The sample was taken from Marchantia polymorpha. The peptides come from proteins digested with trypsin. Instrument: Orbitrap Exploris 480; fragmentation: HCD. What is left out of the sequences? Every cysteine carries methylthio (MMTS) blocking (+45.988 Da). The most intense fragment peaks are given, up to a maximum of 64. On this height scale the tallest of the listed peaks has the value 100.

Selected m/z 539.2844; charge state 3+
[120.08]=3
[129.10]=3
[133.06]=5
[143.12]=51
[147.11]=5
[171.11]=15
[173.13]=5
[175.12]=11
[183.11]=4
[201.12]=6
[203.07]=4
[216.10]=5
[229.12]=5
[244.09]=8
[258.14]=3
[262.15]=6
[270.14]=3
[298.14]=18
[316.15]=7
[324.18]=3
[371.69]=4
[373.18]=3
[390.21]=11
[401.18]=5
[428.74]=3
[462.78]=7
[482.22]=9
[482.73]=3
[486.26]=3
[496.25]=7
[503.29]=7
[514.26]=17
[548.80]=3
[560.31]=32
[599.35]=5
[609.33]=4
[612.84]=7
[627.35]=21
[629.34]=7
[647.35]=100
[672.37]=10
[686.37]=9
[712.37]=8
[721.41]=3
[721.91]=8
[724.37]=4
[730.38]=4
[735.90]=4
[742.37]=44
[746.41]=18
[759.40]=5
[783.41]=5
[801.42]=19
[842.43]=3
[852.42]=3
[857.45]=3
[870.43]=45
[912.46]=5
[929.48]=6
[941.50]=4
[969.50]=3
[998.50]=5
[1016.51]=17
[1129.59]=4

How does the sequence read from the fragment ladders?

The 3+ precursor at m/z 539.2844 corresponds to a neutral mass of 1614.831 Da.

Reading from the C-terminal end, the y series starts at water plus a proton (19.018):
y1 175.12: +156.10 = R
y2 262.15: +87.03 = S
y3 390.21: +128.06 = Q
y4 503.29: +113.08 = L/I
y5 560.31: +57.02 = G
y6 647.35: +87.04 = S
y7 746.41: +99.06 = V
Spacing between the final y ion and MH+: 869.43 = a gap that this step does not resolve

With a proton (1.007) as the starting point, the b ladder from the N-terminus reads:
b? 401.18: +400.17 = a gap that this step does not resolve
b? 514.26: +113.08 = L/I
b? 627.35: +113.09 = L/I
b? 742.37: +115.02 = D
b? 870.43: +128.06 = Q
b? 969.50: +99.07 = V

These steps get as far as [gap 400.17]LLDQVSGLQSR, leaving the gaps open. Leu and Ile weigh the same, so both are written L.

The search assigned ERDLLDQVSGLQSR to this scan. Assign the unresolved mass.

400.17 Da is ERD, whose residues add up to 400.171.
Its calculated mass is 1614.833 Da, and the precursor gives 1614.831.

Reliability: 0.99
Peak annotations: 143.12 = int GL-CO | 171.11 = int GL | 175.12 = y1 | 201.12 = int DL-CO | 216.10 = int QS | 229.12 = int DL | 244.09 = int DQ | 258.14 = int SGL | 262.15 = y2 | 324.18 = y6²⁺ | 371.69 = b6²⁺ | 373.18 = a3 | 390.21 = y3 | 401.18 = b3 | 428.74 = y8-H2O²⁺ | 486.26 = y4-NH3 | 496.25 = b4-H2O | 503.29 = y4 | 514.26 = b4 | 560.31 = y5 | 599.35 = a5 | 609.33 = b5-H2O | 627.35 = b5 | 629.34 = y6-H2O | 647.35 = y6 | 724.37 = b6-H2O | 742.37 = b6 | 746.41 = y7 | 842.43 = a7 | 852.42 = b7-H2O | 857.45 = y8-NH3 | 870.43 = b7 | 941.50 = a8 | 969.50 = b8